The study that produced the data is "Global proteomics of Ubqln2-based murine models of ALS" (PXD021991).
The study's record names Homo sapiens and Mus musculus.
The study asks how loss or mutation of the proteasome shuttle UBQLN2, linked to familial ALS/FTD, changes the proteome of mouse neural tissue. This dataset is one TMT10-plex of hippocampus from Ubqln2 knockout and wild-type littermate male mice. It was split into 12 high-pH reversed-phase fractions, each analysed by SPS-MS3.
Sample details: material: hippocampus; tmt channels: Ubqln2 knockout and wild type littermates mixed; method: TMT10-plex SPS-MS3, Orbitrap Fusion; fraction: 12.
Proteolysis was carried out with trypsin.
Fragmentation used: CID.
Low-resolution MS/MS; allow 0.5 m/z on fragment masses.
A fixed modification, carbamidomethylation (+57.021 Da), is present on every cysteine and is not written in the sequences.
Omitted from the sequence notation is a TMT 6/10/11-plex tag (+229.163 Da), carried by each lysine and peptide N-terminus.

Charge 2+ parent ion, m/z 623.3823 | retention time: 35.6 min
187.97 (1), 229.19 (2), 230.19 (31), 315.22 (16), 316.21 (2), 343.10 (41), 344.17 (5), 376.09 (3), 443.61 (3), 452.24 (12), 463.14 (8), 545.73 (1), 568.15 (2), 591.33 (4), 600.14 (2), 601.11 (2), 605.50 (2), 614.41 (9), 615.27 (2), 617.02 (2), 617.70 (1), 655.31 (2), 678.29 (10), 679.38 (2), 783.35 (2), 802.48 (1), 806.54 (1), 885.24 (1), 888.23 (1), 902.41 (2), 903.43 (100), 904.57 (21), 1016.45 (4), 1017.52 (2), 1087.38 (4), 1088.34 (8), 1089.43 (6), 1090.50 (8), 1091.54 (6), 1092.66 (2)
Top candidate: LPQSQSK
ID confidence: confident
Modifications: only the fixed ones
Formula: C49[13C]8H98N12[15N]2O16
Explained intensity: 69%
Bonds covered: 5 of 6
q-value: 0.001
Precursor neutral mass: 1244.750 Da
Residues whose order the peaks leave open: P2-Q3
Annotation: y1 376.09, y2 463.14, y3 591.33, y4 678.29, y6 903.43, y6++ 452.24, b1 343.10, b3 568.15, b4 655.31, b5 783.35, a1 315.22, prec-H2O++ 614.41, y4 M+1 679.38, y6 M+1 904.57